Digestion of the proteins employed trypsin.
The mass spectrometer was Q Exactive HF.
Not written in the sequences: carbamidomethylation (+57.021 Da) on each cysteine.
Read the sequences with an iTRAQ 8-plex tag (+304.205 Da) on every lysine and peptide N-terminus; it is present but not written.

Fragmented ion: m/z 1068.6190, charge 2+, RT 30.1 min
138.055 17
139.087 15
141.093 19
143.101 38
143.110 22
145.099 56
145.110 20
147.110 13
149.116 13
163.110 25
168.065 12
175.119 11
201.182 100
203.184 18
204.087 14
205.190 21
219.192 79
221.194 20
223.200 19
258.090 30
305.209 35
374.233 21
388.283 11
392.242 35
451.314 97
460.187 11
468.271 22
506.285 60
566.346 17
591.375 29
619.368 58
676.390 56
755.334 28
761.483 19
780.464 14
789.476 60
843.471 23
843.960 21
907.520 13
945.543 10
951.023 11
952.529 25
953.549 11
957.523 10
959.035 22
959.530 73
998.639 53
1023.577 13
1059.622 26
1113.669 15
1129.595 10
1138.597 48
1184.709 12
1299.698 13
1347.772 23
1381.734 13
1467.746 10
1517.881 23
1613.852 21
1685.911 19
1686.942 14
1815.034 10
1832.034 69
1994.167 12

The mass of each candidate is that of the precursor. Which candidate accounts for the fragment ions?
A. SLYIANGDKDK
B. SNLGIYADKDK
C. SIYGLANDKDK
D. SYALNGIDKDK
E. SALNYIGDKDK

B
Matches among the b and y ions: 9 for A, 17 for B, 9 for C, 9 for D and 9 for E.

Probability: 99%
Peaks accounted for:
mz,ion
451.314,y1
789.476,b5
506.285,b2
619.368,b3
676.390,b4
998.639,y3
1138.597,b8
392.242,b1
591.375,a3
1059.622,p-H2O++
952.529,b6
1517.881,y8
1347.772,y6
843.471,b10++
1685.911,b10
761.483,a5
566.346,y2
1113.669,y4
1023.577,b7
1184.709,y5